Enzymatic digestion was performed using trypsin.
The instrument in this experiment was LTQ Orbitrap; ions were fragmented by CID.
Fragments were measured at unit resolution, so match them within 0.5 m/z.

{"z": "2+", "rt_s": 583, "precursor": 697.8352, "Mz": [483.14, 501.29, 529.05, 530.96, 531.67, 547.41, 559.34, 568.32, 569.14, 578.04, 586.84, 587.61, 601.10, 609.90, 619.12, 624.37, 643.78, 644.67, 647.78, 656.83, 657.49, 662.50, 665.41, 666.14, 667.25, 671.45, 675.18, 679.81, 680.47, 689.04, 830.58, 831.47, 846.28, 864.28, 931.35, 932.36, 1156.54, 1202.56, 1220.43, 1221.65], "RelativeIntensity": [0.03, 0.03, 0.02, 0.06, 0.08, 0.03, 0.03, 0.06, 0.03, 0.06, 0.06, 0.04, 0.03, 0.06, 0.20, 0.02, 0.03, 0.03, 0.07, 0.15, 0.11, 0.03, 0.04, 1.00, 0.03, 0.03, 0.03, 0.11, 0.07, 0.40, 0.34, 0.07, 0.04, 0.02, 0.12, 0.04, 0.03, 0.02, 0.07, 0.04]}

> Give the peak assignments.
830.58 (y7), 931.35 (y8), 568.32 (y10++), 619.12 (y11++), 864.28 (b9), 1220.43 (b12), 846.28 (b9-H2O), 1202.56 (b12-H2O), 689.04 (prec-H2O++), 831.47 (y7 13C), 932.36 (y8 13C)

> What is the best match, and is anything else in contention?
ASTGM[Oxidation]TPSDKIDR (confidence 99%)

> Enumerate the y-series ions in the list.
y7, y8, y10 and y11.